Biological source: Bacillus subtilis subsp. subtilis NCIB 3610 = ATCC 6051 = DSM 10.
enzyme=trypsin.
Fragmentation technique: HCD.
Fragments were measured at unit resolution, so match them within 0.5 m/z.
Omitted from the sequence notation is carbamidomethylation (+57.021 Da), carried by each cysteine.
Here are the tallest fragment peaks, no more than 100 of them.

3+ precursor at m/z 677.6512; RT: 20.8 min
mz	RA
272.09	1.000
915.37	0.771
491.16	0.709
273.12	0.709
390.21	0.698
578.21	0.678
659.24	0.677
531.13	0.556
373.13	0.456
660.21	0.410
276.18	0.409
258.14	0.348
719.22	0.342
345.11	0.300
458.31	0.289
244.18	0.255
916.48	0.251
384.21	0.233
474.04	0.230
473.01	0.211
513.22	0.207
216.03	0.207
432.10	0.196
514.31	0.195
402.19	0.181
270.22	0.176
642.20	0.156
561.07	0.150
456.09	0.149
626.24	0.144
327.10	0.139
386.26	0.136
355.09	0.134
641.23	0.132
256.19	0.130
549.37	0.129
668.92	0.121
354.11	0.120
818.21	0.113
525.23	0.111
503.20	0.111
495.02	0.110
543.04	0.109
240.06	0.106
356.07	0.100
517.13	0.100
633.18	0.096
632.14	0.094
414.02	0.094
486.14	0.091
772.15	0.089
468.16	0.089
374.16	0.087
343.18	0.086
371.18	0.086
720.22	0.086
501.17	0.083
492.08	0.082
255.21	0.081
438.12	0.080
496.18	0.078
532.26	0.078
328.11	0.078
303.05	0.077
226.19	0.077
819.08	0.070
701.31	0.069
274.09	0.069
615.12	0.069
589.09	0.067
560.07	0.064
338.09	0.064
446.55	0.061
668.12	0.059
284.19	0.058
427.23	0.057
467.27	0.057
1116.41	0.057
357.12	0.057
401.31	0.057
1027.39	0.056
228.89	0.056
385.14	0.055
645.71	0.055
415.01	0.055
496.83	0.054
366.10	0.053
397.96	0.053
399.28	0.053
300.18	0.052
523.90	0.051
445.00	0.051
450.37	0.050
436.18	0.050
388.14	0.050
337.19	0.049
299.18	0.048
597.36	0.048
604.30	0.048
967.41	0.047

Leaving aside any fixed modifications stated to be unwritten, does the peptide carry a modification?
No.

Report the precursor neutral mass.
The m/z less the proton mass (1.00728), all multiplied by 3, is 2029.932 Da.

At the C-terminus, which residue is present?
Arginine, symbol R.

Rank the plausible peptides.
{"TKGDNNAAADSAPVSDENVR": 0.99}

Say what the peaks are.
ion	m/z
y2-H2O	256.19
y3-NH3	371.18
b4-H2O	384.21
y3	388.14
b4	402.19
y8 2+	458.31
y4	517.13
y5	632.14
y6	719.22
y6 isotope	720.22
b8	772.15
y7	818.21
y7 isotope	819.08
y8	915.37
y8 isotope	916.48
b11-H2O	1027.39
b12	1116.41

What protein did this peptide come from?
Signal peptidase I W (sipW, P54506), residues 103 to 122.

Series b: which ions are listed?
b4, b8 and b12.

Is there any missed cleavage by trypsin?
1, located after K2.

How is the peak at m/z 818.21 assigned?
Ion: y7. m/z: 818.21. Corresponds to the last 7 residues (VSDENVR), charge 1+.